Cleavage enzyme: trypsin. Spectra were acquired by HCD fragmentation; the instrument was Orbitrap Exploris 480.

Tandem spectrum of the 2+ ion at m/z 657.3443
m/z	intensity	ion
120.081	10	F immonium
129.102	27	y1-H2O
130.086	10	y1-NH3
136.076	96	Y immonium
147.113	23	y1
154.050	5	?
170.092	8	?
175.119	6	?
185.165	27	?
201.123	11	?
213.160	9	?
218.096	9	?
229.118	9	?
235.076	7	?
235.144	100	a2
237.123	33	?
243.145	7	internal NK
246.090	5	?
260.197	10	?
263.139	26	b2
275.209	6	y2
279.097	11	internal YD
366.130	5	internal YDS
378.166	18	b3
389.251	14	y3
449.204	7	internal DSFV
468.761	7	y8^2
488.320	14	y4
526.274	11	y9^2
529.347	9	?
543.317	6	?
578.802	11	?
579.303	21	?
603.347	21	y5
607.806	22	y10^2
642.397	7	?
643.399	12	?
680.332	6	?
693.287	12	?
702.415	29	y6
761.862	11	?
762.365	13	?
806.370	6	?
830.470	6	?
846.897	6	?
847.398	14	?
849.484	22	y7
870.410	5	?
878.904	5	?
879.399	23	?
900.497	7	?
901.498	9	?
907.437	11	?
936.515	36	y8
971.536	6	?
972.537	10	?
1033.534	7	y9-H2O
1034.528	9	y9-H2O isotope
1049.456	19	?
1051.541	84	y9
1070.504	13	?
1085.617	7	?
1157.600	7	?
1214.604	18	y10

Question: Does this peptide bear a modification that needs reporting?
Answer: The answer is no.

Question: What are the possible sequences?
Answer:
- VYDSFVDVNKK (high, 90%)

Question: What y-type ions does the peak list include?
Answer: y1, y2, y3, y4, y5, y6, y7, y8, y9 and y10.

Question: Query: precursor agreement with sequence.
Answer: Calculated m/z: 657.3404; error: +5.9 ppm.

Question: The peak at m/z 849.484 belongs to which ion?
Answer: You are looking at y7 at m/z 849.484, which corresponds to the last 7 residues (FVDVNKK), charge 1+.

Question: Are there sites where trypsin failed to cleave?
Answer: 1 found, after K10.